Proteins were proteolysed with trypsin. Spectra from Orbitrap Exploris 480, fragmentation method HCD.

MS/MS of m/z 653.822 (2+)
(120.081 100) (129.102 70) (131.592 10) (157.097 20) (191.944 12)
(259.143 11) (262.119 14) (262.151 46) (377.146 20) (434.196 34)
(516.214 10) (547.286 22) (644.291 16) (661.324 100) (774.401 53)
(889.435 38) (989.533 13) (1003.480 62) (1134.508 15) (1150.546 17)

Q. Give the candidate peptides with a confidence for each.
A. GVFNDINLGDSR (confidence 99%)

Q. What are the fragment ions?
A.
y2: 262.15
y4: 434.20
y5: 547.29
y6: 661.32
y7: 774.40
y8: 889.44
y9: 1003.48
y10: 1150.55
b2: 157.10
y6-NH3: 644.29
b5-NH3: 516.21
a2: 129.10
int(FN): 262.12
int(FND): 377.15
Imm-F: 120.08

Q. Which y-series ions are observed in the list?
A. y2, y4, y5, y6, y7, y8, y9 and y10.

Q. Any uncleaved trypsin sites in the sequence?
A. No site was missed.

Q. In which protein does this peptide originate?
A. site-specific DNA-methyltransferase (adenine-specific) (CPZ25_012900, A0A4P9CBR3), residues 138 to 149.

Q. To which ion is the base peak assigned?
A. The ion at m/z 120.081 is Imm-F, corresponding to the immonium ion of phenylalanine.